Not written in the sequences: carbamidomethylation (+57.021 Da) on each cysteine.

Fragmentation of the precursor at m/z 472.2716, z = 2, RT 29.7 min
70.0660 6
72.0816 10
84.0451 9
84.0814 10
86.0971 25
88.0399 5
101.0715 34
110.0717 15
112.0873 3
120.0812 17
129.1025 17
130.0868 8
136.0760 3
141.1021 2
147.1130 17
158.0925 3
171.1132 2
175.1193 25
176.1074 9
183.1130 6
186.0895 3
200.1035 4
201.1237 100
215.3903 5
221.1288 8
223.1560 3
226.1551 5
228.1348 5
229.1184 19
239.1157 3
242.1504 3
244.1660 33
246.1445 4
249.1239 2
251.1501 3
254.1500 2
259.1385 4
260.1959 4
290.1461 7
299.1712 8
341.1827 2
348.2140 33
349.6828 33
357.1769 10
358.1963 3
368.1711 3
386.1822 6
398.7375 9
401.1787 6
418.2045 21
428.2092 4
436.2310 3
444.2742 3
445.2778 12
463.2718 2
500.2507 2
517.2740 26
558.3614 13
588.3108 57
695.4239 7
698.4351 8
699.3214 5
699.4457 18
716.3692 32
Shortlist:
1. FTHLGQLK	99%
Modified residues: none; Chemical formula: C44H70N12O11; Monoisotopic mass: 942.5287 Da; Cleavages seen: 6 of 7; Observed mass: 942.529 Da
Explained peaks: 84.0451 [imm Q-NH3]; 84.0814 [imm K-NH3]; 86.0971 [imm L/I]; 101.0715 [imm Q]; 110.0717 [imm H]; 120.0812 [imm F]; 129.1025 [y1-H2O]; 130.0868 [y1-NH3]; 147.1130 [y1]; 221.1288 [a2]; 249.1239 [b2]; 260.1959 [y2]; 299.1712 [int LGQ]; 348.2140 [y6++]; 368.1711 [b3-H2O]; 386.1822 [b3]; 398.7375 [y7++]; 436.2310 [int HLGQ]; 445.2778 [y4]; 463.2718 [p-H2O++]; 558.3614 [y5]; 695.4239 [y6]
Probably mixed in: DLQAVQDR, charge 2, m/z 472.74; its peaks: 175.1193 [y1]; 229.1184 [b2]; 290.1461 [y2]; 357.1769 [b3]; 418.2045 [y3]; 517.2740 [y4]; 588.3108 [y5]; 716.3692 [y6]

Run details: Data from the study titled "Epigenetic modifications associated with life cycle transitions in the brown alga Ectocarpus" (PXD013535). Biological source: Ectocarpus siliculosus. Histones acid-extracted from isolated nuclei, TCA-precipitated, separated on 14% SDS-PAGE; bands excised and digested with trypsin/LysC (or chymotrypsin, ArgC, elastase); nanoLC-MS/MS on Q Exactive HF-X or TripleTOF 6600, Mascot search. The sample: strain: Ec32; material: histones from isolated nuclei; extract: acid-extracted histones, SDS-PAGE gel band, protease digest. The digestion used trypsin. For these measurements the instrument was Q Exactive HF-X and fragmentation was done by HCD.